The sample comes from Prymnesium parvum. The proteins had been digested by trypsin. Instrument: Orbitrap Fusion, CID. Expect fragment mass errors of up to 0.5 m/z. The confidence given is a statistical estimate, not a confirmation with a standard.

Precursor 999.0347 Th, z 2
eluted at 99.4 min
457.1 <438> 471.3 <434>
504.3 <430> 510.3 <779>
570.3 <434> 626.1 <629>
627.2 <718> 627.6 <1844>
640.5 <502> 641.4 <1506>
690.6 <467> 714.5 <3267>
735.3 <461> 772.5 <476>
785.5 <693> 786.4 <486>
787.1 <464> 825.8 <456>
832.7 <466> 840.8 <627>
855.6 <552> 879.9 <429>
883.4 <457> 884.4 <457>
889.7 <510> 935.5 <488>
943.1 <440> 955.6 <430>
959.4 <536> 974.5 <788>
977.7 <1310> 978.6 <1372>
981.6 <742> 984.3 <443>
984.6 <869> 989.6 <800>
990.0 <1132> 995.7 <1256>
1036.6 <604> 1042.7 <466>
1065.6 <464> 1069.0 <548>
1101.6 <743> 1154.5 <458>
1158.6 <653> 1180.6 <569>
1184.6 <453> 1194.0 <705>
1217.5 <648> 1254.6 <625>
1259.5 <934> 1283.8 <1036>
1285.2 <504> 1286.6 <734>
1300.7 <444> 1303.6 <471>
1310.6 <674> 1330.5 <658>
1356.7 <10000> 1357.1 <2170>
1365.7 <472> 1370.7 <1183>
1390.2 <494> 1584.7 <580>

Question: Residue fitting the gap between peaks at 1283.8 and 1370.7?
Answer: The difference is 86.9, which corresponds to serine (S), residue mass 87.0.

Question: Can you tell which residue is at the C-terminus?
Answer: Arginine (R).

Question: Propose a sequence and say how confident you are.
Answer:
- AVLEDLPTYPLASPANVAR [0.99]

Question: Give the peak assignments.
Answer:
1356.7: y13
714.5: y7
627.6: y6
641.4: b6
978.6: y10-NH3
977.7: y10-H2O
995.7: y10
1370.7: b13
990.0: parent-H2O++
1283.8: b12
1259.5: y12
984.6: b9-H2O
510.3: b5-H2O
785.5: y8
1158.6: y11

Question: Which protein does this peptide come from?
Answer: Dihydroxyacetone kinase (AB1Y20_020571, A0AB34JXA3), residues 410 to 428.

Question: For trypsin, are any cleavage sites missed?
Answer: Count: 0.